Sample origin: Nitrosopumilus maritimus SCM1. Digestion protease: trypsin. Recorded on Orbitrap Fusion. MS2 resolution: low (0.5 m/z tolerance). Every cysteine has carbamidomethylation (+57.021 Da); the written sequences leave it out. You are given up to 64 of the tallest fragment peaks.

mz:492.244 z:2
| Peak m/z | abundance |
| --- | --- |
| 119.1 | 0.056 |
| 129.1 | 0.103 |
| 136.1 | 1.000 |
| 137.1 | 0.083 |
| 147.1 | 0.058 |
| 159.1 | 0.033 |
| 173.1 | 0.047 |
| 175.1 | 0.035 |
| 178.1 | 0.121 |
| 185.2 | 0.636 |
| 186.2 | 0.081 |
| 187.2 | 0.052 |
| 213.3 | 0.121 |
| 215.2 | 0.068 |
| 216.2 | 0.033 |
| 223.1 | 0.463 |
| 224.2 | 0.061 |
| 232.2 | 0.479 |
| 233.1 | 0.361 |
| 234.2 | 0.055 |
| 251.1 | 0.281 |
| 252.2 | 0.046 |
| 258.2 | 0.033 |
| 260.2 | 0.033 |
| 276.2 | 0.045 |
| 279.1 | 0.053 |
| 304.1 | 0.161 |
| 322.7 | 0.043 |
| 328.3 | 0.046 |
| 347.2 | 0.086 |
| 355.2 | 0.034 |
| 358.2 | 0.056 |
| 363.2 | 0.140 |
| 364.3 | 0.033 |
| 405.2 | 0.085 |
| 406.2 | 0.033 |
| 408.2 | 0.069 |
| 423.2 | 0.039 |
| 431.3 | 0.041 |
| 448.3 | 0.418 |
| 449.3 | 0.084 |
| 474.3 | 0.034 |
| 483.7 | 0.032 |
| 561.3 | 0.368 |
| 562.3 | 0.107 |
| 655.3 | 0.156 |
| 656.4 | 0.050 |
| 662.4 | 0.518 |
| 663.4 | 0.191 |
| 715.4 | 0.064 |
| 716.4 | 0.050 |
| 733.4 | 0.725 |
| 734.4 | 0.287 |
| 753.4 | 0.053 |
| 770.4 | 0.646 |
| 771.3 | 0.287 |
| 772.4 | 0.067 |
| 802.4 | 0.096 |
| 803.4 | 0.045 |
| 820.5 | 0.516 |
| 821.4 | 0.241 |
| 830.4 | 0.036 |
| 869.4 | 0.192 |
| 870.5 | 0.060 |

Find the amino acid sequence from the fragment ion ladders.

In neutral form, the 2+ precursor at m/z 492.244 has a mass of 982.473 Da.

The y series is read from the C-terminus and starts from water plus a proton (19.018):
y1 175.1: +156.1 = R
y2 232.2: +57.1 = G
y3 347.2: +115.0 = D
y4 448.3: +101.1 = T
y5 561.3: +113.0 = L/I
y6 662.4: +101.1 = T
y7 733.4: +71.0 = A
y8 820.5: +87.1 = S
Mass difference, last y ion to MH+: 163.0 = Y

b-ion series, N-terminus onward, starting at 1.007 (a proton):
b2 251.1: +250.1 = a gap (could be H + L/I, or S + Y, in either order)
b4 423.2: +172.1 = a gap (could be A + T, or D + G, in either order)

The match is YSATITDGR (calculated mass 982.472 Da). The ladders do not distinguish L from I.

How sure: confident
Assigned peaks: 175.1: y1+, 215.2: y2-NH3+, 223.1: a2+, 232.2: y2+, 251.1: b2+, 304.1: b3-H2O+, 347.2: y3+, 405.2: b4-H2O+, 406.2: b4-H2O+ iso1, 423.2: b4+, 431.3: y4-NH3+, 448.3: y4+, 449.3: y4+ iso1, 561.3: y5+, 562.3: y5+ iso1, 662.4: y6+, 663.4: y6+ iso1, 715.4: y7-H2O+, 733.4: y7+, 802.4: y8-H2O+, 820.5: y8+, 821.4: y8+ iso1